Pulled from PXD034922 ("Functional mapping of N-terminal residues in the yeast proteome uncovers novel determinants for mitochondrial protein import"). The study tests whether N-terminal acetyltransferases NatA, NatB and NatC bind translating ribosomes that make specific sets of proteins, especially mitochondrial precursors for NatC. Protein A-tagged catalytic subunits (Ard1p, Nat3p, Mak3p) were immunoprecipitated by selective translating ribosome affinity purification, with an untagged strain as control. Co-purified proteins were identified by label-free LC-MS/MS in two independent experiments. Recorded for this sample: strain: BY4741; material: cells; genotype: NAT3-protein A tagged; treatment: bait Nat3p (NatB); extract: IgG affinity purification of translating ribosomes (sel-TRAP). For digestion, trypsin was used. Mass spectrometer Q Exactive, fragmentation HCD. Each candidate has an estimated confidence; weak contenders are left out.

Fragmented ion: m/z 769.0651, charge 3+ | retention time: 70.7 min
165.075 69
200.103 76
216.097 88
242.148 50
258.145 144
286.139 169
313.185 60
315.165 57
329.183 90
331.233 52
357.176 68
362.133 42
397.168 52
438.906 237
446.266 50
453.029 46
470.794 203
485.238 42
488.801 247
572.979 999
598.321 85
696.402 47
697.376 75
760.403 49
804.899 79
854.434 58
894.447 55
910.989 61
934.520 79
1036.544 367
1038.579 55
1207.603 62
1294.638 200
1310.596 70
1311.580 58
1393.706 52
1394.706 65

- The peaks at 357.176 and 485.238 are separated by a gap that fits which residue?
  Gap 128.062: glutamine (Q), residue mass 128.059.

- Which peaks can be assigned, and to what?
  [(242.148, "int GLA"), (258.145, "a3"), (286.139, "b3"), (313.185, "int LAQ"), (315.165, "int VSQ"), (329.183, "a4"), (331.233, "y3"), (357.176, "b4"), (446.266, "y4"), (485.238, "b5"), (598.321, "b6"), (696.402, "y6"), (804.899, "y15++"), (854.434, "y16++"), (1036.544, "y9"), (1207.603, "y11"), (1294.638, "y12"), (1393.706, "y13"), (1394.706, "y13 13C")]

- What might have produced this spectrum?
  N[Deamidated]GLAQLVSQVSGNPQDHIDALK (confidence 0.95)

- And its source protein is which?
  General transcription and DNA repair factor IIH subunit SSL1 (SSL1, Q04673), residues 176 to 197.

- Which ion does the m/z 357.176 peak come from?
  m/z 357.176 is b4: the first 4 residues (NGLA), charge 1+.

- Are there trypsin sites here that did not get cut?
  The peptide contains none.